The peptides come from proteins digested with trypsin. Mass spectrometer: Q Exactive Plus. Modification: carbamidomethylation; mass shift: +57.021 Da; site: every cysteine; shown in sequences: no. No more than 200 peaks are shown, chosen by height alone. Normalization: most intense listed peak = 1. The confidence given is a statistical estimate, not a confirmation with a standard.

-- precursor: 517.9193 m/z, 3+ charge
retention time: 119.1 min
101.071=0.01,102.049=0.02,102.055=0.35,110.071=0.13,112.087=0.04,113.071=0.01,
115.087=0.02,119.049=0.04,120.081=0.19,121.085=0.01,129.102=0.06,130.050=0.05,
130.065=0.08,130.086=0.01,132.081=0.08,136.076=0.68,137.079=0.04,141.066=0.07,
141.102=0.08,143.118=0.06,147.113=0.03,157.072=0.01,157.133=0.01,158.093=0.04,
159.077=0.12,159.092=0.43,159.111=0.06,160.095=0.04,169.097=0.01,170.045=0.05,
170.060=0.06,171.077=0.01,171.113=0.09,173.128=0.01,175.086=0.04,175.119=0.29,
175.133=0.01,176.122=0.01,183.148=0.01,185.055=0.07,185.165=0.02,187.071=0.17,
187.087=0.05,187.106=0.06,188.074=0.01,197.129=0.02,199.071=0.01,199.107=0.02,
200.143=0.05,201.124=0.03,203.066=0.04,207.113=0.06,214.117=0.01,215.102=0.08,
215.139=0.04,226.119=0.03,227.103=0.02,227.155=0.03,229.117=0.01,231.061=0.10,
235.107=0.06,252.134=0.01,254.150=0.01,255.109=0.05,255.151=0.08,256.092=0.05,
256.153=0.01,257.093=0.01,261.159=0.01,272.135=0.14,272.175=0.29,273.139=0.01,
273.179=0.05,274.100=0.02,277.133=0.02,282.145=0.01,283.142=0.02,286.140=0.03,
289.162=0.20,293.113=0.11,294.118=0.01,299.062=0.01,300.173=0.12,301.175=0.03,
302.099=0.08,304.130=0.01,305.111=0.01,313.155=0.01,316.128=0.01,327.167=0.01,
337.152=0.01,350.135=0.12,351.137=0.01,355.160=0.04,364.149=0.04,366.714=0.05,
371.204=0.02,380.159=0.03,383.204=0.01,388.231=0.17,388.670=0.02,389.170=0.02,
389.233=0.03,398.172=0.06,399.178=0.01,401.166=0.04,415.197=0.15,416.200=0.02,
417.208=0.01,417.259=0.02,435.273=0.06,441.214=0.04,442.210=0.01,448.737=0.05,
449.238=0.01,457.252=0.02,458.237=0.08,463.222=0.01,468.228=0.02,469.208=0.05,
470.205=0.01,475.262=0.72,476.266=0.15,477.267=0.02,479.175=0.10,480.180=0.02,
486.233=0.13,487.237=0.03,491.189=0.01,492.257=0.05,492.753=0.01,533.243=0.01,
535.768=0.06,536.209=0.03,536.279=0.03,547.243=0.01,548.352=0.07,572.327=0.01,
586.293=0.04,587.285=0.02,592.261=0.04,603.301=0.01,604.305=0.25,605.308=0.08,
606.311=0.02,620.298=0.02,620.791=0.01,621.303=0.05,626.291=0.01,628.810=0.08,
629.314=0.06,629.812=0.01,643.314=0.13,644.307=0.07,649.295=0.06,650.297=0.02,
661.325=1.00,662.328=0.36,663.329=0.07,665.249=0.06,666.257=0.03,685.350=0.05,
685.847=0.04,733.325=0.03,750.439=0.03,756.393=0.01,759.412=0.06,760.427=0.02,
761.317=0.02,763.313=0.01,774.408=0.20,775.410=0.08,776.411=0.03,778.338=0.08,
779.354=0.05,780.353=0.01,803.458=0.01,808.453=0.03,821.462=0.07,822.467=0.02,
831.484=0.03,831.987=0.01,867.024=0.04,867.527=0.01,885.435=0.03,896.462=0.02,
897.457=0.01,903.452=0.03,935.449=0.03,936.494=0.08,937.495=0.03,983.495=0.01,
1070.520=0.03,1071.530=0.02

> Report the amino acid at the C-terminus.
R = arginine.

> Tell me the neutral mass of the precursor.
1550.736 Da, which is the difference m/z − 1.00728 multiplied by 3.

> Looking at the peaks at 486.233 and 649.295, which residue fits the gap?
The residue mass of tyrosine (Y) is 163.063, which matches the gap of 163.062.

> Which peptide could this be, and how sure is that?
WIDAYELGESVNR
Confidence: secure

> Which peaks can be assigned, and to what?
175.119: y1
289.162: y2
388.231: y3
475.262: y4
604.305: y5
661.325: y6
774.408: y7
903.452: y8
300.173: b2
415.197: b3
486.233: b4
649.295: b5
778.338: b6
158.093: y1-NH3
272.135: y2-NH3
371.204: y3-NH3
457.252: y4-H2O
458.237: y4-NH3
586.293: y5-H2O
643.314: y6-H2O
756.393: y7-H2O
885.435: y8-H2O
468.228: b4-H2O
272.175: a2
621.303: a5
143.118: int(LG-CO)
159.077: int(DA-CO)
159.111: int(SV-CO)
169.097: int(SV-H2O)
171.113: int(LG)
187.071: int(DA)
187.106: int(SV)
201.124: int(ID-CO)
207.113: int(AY-CO)
214.117: int(VN)
229.117: int(ID)
235.107: int(AY)
293.113: int(YE)
350.135: int(DAY)
364.149: int(AYE)
463.222: int(IDAY)
479.175: int(DAYE)
102.055: imm. E
112.087: imm. R-NH3
136.076: imm. Y
159.092: imm. W
137.079: imm. Y isotope
160.095: imm. W isotope
176.122: y1 isotope
188.074: int(DA) isotope
273.139: y2-NH3 isotope
273.179: a2 isotope
294.118: int(YE) isotope
301.175: b2 isotope
351.137: int(DAY) isotope
389.233: y3 isotope
416.200: b3 isotope
476.266: y4 isotope
477.267: y4 2nd isotope
480.180: int(DAYE) isotope
487.237: b4 isotope
605.308: y5 isotope
606.311: y5 2nd isotope
650.297: b5 isotope
662.328: y6 isotope
663.329: y6 2nd isotope
775.410: y7 isotope
776.411: y7 2nd isotope